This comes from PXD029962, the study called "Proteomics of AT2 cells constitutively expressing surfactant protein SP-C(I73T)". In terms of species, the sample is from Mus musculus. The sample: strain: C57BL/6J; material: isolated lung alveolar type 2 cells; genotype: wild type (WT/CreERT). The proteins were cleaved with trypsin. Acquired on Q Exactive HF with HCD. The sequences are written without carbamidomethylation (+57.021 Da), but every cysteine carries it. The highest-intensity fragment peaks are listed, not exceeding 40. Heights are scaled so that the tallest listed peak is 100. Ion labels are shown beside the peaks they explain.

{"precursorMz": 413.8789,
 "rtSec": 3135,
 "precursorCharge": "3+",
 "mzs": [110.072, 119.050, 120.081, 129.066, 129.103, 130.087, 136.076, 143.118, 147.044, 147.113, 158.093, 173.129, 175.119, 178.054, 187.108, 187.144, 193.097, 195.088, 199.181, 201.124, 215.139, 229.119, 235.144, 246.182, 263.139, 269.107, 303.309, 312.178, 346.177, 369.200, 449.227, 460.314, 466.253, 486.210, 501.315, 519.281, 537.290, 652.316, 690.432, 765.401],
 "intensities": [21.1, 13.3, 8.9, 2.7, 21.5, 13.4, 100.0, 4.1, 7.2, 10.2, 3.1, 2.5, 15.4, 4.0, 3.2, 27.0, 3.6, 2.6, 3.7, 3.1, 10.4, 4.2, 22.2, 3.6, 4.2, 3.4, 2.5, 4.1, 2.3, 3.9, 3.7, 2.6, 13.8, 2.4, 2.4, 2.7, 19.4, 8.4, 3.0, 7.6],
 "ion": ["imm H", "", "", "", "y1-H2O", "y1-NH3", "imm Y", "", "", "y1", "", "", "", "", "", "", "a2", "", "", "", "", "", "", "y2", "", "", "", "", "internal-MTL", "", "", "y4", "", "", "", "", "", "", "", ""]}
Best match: YGAGYHMTLVK (90%)
Modifications: none
Chemical formula: C57H86N14O15S
Share of listed intensity explained: 45%
Backbone bonds with an ion: 3 of 10
From protein: Phospholipid-transporting ATPase ABCA3 (Abca3, Q8R420)
Residues: 754-764
Protein's organism: Mus musculus
Measured neutral mass: 1238.615 Da
Order not shown by the fragments: Y1-M7, T8-L9